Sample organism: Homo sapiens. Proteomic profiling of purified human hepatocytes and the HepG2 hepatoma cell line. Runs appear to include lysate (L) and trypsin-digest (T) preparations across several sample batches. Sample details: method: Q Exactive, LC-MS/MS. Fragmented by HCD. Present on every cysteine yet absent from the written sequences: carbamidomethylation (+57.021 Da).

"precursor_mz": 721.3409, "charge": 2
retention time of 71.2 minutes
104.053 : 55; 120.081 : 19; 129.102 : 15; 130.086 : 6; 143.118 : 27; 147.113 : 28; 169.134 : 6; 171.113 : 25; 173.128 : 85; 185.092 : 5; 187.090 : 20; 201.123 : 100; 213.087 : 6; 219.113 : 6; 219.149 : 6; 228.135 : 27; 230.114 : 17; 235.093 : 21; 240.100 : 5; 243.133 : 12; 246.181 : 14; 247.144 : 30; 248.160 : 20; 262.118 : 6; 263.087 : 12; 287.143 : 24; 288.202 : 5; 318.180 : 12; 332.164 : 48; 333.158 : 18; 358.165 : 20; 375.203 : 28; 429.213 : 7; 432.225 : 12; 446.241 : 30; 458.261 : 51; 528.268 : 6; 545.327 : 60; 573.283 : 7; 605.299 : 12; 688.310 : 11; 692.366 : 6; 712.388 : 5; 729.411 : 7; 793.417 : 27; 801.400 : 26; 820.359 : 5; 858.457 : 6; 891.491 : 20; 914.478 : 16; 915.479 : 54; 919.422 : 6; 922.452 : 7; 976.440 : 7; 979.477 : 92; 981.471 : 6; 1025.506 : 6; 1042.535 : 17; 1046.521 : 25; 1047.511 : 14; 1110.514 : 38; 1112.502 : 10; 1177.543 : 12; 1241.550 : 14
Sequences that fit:
1. SLMMGETM[+15.9949]PSITK (0.99)
Modified residues: oxidation on M8; Formula: C59H104N14O21S3; Error: +0.7 ppm; Bond coverage: 9 of 12; Protein: Methylmalonate-semialdehyde/malonate-semialdehyde dehydrogenase [acylating], mitochondrial (ALDH6A1, Q02252); Location: 153-165
Annotated peaks: 104.05: imm M, 129.10: y1-H2O, 130.09: y1-NH3, 147.11: y1, 173.13: a2, 185.09: internal-PS, 201.12: b2, 235.09: internal-MM-CO, 248.16: y2, 263.09: internal-MM, 332.16: b3, 545.33: y5, 692.37: y6, 729.41: y7-CH4SO, 793.42: y7, 858.46: y8-CH4SO, 915.48: y9-CH4SO, 922.45: y8, 979.48: y9, 1046.52: y10-CH4SO, 1110.51: y10, 1241.55: y11
Likely interfering peptide: AVTQQLLDDPDVK (2+, m/z 721.38): 171.11: b2, 246.18: y2, 458.26: y4, 573.28: y5, 688.31: y6, 801.40: y7, 914.48: y8, 1042.54: y9